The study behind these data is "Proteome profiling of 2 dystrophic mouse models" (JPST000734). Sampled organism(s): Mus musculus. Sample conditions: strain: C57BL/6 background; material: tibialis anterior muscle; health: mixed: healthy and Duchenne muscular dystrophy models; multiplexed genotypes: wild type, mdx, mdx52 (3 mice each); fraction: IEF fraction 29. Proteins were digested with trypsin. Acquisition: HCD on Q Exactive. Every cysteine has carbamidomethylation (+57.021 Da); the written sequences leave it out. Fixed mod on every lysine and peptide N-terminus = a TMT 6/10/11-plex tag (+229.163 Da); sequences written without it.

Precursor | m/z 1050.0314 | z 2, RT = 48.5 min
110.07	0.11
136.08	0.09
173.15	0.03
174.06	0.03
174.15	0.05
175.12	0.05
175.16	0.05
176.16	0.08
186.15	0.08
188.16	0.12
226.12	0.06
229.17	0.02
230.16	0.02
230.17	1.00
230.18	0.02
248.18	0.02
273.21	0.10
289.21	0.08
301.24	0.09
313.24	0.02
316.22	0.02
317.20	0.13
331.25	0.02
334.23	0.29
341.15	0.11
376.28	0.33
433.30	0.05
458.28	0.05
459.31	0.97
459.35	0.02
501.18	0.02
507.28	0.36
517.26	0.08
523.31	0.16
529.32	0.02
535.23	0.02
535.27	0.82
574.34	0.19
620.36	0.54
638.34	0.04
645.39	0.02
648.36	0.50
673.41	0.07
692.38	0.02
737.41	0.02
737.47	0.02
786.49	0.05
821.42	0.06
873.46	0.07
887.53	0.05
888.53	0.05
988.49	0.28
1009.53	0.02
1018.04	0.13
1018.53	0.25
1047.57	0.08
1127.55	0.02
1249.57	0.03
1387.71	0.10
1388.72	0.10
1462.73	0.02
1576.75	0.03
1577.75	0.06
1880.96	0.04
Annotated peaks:
* 376.28 = y(1) +K
* 523.31 = y(2) +M(+15.99)
* 638.34 = y(3) +D
* 737.41 = y(4) +V
* 317.20 = b(1) +S
* 535.27 = b(2) +W(+31.99)
* 648.36 = b(3) +L
* 873.46 = b(5) +PQ
* 988.49 = b(6) +D
* 1249.57 = b(8) +CT
* 1576.75 = b(11) +LVD
* 459.31 = y(2)-CH4SO
* 574.34 = y(3)-CH4SO
* 673.41 = y(4)-CH4SO
* 786.49 = y(5)-CH4SO
* 1047.57 = y(7)-CH4SO
* 1387.71 = y(10)-CH4SO
* 517.26 = b(2)-H2O
* 289.21 = a(1)
* 507.28 = a(2)
* 620.36 = a(3)
* 1018.04 = p-CH4SO++
* 226.12 = internal PQ
* 341.15 = internal PQD
* 501.18 = internal PQDC
* 230.17 = intact tag
* 1018.53 = p-CH4SO++ 13C
* 1388.72 = y(10)-CH4SO 13C
Top hit: SW(+31.99)LPQDCTLVDM(+15.99)K 90%
Mods: dioxidation on W2 and oxidation on M12 | Formula: C85[13C]8H149N19[15N]2O29S2 | Precursor error: +0.1 ppm | Share of listed intensity explained: 78% | Bonds covered: 10 of 12 | Source protein: Bifunctional phosphoribosylaminoimidazole carboxylase/phosphoribosylaminoimidazole succinocarboxamide synthetase (Paics, Q9DCL9) | Protein positions: 179-191 | Taxon: Mus musculus | Order not fixed by the main ion series: P4-Q5, C7-T8